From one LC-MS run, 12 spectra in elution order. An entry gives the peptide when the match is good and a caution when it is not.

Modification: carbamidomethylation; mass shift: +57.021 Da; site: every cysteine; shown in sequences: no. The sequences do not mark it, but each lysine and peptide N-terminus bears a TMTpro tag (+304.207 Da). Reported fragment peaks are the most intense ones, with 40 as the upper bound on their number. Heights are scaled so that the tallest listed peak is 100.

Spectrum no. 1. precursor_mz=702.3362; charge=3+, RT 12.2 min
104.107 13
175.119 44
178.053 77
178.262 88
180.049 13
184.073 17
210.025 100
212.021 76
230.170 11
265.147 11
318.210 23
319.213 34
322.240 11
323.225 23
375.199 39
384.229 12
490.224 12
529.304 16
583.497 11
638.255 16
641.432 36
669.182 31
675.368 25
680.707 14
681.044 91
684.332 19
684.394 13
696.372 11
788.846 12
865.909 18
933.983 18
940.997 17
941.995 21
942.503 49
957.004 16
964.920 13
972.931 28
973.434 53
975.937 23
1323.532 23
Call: SHPRPAEEYEDDAER
Estimated confidence: likely, 70%
Peak annotations: 175.119 [y1] | 375.199 [y3] | 490.224 [y4] | 1323.532 [y11] | 788.846 [y13 2+] | 529.304 [b2] | 865.909 [b12 2+]

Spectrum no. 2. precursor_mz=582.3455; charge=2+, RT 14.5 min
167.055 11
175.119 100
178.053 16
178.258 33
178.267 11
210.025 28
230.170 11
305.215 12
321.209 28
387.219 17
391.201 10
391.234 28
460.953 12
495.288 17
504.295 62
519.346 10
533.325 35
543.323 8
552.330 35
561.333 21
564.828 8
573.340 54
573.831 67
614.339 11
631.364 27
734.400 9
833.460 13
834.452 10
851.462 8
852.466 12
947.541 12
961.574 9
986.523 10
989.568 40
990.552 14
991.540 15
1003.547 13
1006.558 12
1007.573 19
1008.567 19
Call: unidentified

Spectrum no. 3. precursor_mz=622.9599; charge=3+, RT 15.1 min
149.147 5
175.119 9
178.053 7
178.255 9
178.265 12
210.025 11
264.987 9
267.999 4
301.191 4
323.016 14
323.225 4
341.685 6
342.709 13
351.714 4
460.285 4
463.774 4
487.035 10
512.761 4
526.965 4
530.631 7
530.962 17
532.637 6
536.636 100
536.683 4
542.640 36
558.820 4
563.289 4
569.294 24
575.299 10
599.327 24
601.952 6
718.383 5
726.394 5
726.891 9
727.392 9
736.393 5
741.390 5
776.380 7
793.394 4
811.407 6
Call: unassigned

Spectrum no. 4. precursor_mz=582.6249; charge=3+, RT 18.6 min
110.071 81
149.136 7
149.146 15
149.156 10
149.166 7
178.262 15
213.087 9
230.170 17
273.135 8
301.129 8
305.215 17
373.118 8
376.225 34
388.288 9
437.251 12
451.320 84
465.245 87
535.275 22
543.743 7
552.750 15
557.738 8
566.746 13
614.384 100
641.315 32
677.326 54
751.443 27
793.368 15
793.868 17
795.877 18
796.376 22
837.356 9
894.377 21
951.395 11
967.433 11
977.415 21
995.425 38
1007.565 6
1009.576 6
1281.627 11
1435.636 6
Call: no confident match

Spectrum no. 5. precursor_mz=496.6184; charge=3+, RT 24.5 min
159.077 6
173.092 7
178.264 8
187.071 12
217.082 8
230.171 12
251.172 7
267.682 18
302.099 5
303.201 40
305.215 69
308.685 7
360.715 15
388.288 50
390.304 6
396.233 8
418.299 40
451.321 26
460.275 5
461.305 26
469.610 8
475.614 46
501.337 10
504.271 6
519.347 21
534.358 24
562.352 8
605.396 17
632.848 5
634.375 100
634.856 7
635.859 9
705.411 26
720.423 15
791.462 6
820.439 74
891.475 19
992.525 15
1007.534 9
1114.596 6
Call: no peptide assigned

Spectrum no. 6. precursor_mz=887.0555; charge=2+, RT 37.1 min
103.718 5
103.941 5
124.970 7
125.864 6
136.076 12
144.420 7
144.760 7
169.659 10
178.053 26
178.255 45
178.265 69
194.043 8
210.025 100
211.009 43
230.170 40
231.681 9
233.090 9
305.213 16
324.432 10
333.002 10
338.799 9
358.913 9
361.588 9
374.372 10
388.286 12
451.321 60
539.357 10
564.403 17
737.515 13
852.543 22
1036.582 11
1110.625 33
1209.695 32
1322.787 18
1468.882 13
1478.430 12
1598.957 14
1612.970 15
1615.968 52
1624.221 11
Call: KDEEVLK
Estimated confidence: likely, 80%
Peak annotations: 451.321 [y1] | 564.403 [y2] | 1036.582 [y6] | 737.515 [b1] | 852.543 [b2] | 1110.625 [b4] | 1209.695 [b5] | 1322.787 [b6] | 305.213 [cleaved tag]

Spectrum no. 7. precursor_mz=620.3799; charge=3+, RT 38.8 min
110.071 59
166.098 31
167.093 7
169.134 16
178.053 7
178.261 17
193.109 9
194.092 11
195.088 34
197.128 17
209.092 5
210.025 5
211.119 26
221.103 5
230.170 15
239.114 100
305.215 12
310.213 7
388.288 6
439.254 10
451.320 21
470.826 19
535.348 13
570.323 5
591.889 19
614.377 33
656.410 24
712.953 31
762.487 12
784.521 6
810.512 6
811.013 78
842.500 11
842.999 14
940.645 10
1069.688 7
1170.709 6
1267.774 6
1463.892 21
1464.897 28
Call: unidentified

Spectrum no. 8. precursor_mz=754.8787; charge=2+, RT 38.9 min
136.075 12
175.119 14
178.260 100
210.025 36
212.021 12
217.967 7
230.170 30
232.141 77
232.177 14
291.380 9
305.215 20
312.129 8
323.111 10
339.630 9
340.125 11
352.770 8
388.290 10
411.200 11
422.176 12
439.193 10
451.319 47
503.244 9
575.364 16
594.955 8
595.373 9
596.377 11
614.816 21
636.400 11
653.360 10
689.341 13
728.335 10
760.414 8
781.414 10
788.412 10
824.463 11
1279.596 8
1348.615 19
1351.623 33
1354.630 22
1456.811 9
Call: GYQQFAYDGR
Estimated confidence: likely, 70%
Peak annotations: 175.119 [y1] | 232.141 [y2] | 728.335 [y6] | 653.360 [b3] | 781.414 [b4] | 136.075 [Y immonium] | 305.215 [cleaved tag]

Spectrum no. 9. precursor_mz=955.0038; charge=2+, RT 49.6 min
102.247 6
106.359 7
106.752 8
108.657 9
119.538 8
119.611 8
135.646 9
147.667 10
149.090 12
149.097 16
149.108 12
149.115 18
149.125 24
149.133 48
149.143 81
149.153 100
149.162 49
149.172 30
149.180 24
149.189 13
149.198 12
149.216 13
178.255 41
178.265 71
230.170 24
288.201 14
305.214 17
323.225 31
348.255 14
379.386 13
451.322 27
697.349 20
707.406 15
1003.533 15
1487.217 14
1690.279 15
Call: unassigned

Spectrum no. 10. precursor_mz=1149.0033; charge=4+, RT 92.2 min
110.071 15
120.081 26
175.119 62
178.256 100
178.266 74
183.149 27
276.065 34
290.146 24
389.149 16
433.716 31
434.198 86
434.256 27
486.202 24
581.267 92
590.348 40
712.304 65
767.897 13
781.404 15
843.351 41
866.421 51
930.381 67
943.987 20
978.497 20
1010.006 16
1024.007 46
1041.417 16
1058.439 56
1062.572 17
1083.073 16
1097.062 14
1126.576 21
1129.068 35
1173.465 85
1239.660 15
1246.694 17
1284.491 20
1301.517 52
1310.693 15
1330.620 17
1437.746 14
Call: no peptide assigned

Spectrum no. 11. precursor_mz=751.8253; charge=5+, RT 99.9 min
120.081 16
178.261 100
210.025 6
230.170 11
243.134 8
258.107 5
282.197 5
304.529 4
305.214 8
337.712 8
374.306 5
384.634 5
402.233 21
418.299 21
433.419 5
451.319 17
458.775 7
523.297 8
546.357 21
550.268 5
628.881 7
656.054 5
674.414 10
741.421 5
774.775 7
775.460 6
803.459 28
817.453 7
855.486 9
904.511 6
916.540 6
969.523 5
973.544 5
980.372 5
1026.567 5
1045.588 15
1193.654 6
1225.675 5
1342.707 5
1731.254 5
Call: QLQEELEGLGLSSLPGLQSLGDISDIPLPK
Estimated confidence: possible, 55%
Peak annotations: 451.319 [y1] | 546.357 [b2] | 674.414 [b3] | 803.459 [b4] | 1045.588 [b6] | 775.460 [a4] | 305.214 [cleaved tag]

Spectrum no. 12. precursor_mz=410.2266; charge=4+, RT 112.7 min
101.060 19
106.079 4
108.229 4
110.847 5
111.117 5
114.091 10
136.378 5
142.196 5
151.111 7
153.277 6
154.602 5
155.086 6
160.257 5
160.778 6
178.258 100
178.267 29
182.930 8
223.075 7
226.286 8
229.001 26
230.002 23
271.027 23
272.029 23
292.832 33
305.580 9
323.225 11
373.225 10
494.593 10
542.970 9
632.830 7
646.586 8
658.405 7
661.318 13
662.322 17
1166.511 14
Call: unidentified

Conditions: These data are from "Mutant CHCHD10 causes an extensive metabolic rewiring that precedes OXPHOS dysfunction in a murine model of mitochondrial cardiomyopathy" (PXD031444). Organism(s): Mus musculus. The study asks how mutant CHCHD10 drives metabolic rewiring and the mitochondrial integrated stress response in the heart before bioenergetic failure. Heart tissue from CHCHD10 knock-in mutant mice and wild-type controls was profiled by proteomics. Conditions of this sample: material: heart. enzyme=trypsin. Which instrument and fragmentation? Orbitrap Fusion Lumos and HCD.